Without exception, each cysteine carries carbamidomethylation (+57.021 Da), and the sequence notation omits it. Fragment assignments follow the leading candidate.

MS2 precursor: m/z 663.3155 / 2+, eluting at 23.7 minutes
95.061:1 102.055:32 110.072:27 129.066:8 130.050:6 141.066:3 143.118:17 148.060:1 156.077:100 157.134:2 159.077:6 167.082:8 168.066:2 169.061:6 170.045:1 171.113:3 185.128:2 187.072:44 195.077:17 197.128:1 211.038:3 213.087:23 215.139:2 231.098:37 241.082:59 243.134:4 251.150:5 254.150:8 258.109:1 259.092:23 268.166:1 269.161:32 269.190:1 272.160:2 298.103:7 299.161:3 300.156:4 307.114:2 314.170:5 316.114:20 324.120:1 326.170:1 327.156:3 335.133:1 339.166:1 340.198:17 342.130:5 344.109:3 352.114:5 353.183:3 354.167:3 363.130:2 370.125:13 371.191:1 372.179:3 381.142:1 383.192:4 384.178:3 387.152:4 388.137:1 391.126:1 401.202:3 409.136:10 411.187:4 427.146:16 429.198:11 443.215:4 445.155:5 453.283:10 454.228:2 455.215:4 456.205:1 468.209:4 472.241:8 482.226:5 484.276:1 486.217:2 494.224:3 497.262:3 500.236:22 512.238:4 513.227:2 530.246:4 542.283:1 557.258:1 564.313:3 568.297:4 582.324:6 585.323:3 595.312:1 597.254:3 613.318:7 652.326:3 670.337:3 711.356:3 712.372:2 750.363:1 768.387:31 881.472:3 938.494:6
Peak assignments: 102.055 a(1), 110.072 imm(H), 143.118 int GI-CO, 156.077 y(1), 157.134 int LA-CO, 159.077 int EG-CO, 169.061 int EG-H2O, 171.113 int GI, 185.128 int LA, 187.072 int EG, 215.139 int EL-CO, 231.098 a(2), 241.082 b(2)-H2O, 243.134 int EL, 251.150 y(2)-H2O, 259.092 b(2), 269.161 y(2), 298.103 int EEG-H2O, 300.156 int EGI, 314.170 int ELA, 316.114 int EEG, 340.198 y(3), 354.167 int EEL-H2O, 370.125 b(3)-H2O, 372.179 int EEL, 388.137 b(3), 427.146 b(4)-H2O, 429.198 int EEGI, 443.215 int EELA, 445.155 b(4), 453.283 y(4), 564.313 y(5)-H2O, 582.324 y(5), 597.254 b(6)-H2O, 768.387 y(7), 881.472 y(8), 938.494 y(9)
Peptide matches:
#1 EEEGIGEELAIH, very strong
Modifications: none
Molecular formula: C56H88N14O23
Error: +1.3 ppm
Explained intensity: 70%
Organism: Homo sapiens
Neutral mass: 1324.616 Da

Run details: Derived from Homo sapiens. Conditions of this sample: method: trypsin digestion; ptm analysed: acetylation. Fragmentation: HCD.